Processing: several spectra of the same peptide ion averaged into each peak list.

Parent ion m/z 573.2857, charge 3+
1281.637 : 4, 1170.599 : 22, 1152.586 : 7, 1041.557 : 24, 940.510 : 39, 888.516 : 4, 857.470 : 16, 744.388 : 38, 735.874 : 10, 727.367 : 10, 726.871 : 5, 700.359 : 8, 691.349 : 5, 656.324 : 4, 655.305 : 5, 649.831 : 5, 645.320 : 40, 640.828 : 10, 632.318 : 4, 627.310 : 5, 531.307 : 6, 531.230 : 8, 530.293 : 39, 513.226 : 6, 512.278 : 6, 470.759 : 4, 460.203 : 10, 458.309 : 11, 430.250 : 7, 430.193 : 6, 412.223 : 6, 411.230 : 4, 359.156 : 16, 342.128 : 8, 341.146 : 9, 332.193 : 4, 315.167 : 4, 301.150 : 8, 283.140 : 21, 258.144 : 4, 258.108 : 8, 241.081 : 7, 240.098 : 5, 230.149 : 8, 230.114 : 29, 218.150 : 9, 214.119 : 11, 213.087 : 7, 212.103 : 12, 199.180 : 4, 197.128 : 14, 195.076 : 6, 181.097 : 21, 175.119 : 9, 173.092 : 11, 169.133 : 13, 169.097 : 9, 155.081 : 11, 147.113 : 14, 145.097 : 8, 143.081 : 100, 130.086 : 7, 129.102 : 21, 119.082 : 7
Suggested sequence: AAATQEM[+57.0215]TLVDTPNAK
ID confidence: 0.90
Other possibilities: AAATQE[+57.0215]MTLVDTPNAK (confidence 0.10)
Same sequence; the site is what is uncertain.
Formula: C71H120N20O27S | Monoisotopic mass: 1716.8352 Da | Matched intensity: 65% | Source protein: Proline--tRNA ligase (proS, P16659) | Location: 246-261 | Protein's organism: Escherichia coli
What each peak is under the best match: 129.102 [y1-H2O+] | 130.086 [y1-NH3+] | 143.081 [b2+] | 145.097 [int AT-CO] | 147.113 [y1+] | 155.081 [int AT-H2O] | 173.092 [int AT] | 212.103 [int PN] | 214.119 [b3+] | 218.150 [y2+] | 230.114 [int TQ] | 240.098 [int QE-H2O] | 258.108 [int QE] | 283.140 [int PNA] | 301.150 [int ATQ] | 315.167 [b4+] | 332.193 [y3+] | 341.146 [int TQE-H2O] | 359.156 [int TQE] | 411.230 [y4-H2O+] | 412.223 [y4-NH3+] | 430.193 [int ATQE] | 470.759 [y9-H2O++] | 512.278 [y5-H2O+] | 530.293 [y5+] | 627.310 [y6-H2O+] | 645.320 [y6+] | 727.367 [y7-NH3+] | 744.388 [y7+] | 857.470 [y8+] | 940.510 [y9-H2O+]

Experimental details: The sample was taken from Escherichia coli. Fragmented by HCD.